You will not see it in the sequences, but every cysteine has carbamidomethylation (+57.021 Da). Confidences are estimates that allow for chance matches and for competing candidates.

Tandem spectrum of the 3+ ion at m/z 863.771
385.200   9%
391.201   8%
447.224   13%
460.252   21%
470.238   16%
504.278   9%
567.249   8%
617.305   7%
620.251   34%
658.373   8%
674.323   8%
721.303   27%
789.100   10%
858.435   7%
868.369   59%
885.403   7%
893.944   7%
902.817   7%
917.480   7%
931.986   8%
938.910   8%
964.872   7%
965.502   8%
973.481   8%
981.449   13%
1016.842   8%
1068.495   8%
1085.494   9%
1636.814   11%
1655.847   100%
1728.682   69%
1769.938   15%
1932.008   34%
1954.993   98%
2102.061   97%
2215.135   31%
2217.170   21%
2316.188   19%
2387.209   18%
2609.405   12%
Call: MAATLFGEIPYSTVHEALHNFLK (very likely)
Chemical formula: C120H181N29O33S
Intensity explained: 48%
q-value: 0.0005
Neutral mass: 2588.291 Da
Order taken from the database: M1-A2, G7-I9, P10-K23
Peak labels: 1655.847 is y14, 1954.993 is y17, 2102.061 is y18, 2215.135 is y19, 2316.188 is y20, 2387.209 is y21, 504.278 is y4-NH3, 470.238 is b5-H2O, 617.305 is b6-H2O, 674.323 is b7-H2O, 447.224 is LFGE internal

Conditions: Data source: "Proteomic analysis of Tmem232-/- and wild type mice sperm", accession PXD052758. The sample is from Mus musculus. Sample conditions: material: sperm from caudal epididymis; time: 8 weeks old; multiplexed genotypes: Tmem232 knockout and wild type. For digestion, trypsin was used. Instrument: timsTOF Pro. Processing: isotope clusters collapsed and converted to charge 1; other peaks left as measured.